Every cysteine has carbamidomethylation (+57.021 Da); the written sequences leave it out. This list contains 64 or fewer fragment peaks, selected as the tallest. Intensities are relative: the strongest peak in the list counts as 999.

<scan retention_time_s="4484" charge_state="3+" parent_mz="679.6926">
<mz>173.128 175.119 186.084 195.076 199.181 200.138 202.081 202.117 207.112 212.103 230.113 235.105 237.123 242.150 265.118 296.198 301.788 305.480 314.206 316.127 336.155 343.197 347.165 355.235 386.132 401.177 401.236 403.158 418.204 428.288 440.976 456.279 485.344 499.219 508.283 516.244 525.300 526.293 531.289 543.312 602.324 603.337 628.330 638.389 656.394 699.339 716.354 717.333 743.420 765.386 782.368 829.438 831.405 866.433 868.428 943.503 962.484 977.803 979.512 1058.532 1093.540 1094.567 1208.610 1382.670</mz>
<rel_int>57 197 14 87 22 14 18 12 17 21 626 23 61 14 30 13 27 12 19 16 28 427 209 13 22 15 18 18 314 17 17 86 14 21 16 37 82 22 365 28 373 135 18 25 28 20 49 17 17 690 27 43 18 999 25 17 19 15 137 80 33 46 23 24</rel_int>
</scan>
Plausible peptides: {"TQLISLSSNNLTYALAGDR": "high"}
Mods: none
Error: +1.0 ppm
Intensity explained: 85%
Cleavages seen: 14 of 18
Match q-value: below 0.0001
Protein match: Uncharacterized protein (SMACR_05305, A0A8S8ZWL5)
Protein positions: 39-57
Order taken from the database: T1-Q2, S8-N10, G17-D18
Annotated peaks:
175.119 → y1
347.165 → y3
418.204 → y4
531.289 → y5
602.324 → y6
765.386 → y7
866.433 → y8
979.512 → y9
230.113 → b2
343.197 → b3
456.279 → b4
543.312 → b5
656.394 → b6
743.420 → b7
1058.532 → b10
401.177 → y4-NH3
962.484 → y9-NH3
212.103 → b2-H2O
525.300 → b5-H2O
526.293 → b5-NH3
638.389 → b6-H2O
202.117 → a2
428.288 → a4
202.081 → internal SN
207.112 → internal YA-CO
235.105 → internal YA
237.123 → internal TY-CO
242.150 → internal QL
265.118 → internal TY
296.198 → internal LIS-H2O
314.206 → internal LIS
336.155 → internal TYA
355.235 → internal QLI
401.236 → internal ISLS
403.158 → internal SSNN

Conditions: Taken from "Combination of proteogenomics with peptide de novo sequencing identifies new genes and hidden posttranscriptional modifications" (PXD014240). The specimen is from Sordaria macrospora. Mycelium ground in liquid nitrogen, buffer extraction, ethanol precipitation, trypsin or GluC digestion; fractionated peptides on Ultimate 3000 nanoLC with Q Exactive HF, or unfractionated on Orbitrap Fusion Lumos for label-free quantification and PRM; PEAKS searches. The sample: strain: R19027 (wild type); genotype: wild type; genome: PRJNA391581; material: mycelium; time: 7 days; medium: BMM liquid medium; method: trypsin digestion, pH 8. The digestion used trypsin.